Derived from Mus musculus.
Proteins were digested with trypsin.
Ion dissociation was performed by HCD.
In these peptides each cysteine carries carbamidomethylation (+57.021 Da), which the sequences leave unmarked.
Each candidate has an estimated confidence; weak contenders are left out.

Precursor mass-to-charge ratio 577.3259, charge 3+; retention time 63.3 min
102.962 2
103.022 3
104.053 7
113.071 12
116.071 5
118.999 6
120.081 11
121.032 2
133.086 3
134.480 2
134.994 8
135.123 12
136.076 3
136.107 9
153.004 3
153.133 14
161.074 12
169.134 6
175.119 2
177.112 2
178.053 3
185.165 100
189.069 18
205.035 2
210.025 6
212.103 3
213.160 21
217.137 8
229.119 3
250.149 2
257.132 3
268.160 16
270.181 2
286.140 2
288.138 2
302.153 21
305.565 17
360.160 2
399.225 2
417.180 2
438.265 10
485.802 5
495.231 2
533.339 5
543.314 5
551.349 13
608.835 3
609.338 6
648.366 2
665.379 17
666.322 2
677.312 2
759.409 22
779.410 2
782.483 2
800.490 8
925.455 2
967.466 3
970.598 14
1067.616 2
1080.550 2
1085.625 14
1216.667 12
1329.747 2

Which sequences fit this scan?
LVGMLMDGLK[+6.0201]DLGLDK[+6.0201] [secure, 99%]

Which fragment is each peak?
a2 at 185.165 | y14++ at 759.409 | internal GML at 302.153 | b2 at 213.160 | internal GM at 189.069 | y12++ at 665.379 | y2 at 268.160 | y1 at 153.133 | y9 at 970.598 | y10 at 1085.625 | y5 at 551.349 | y11 at 1216.667 | y1-H2O at 135.123 | internal GM-CO at 161.074 | y4 at 438.265 | y1-NH3 at 136.107 | y7 at 800.490 | imm(M) at 104.053 | y10++ at 543.314 | y9++ at 485.802 | y5-H2O at 533.339 | y11++ at 608.835 | internal DL at 229.119 | b3 at 270.181 | internal VGM at 288.138 | y10-H2O at 1067.616 | internal LMD at 360.160 | internal LMDG at 417.180 | y2-H2O at 250.149 | y12 at 1329.747 | internal DLGL at 399.225 | y6-H2O at 648.366 | internal DGL at 286.140 | y7-H2O at 782.483

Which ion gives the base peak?
Peak m/z 185.165 -> a2: the first 2 residues (LV), charge 1+, minus CO.

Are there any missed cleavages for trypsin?
Count: 0.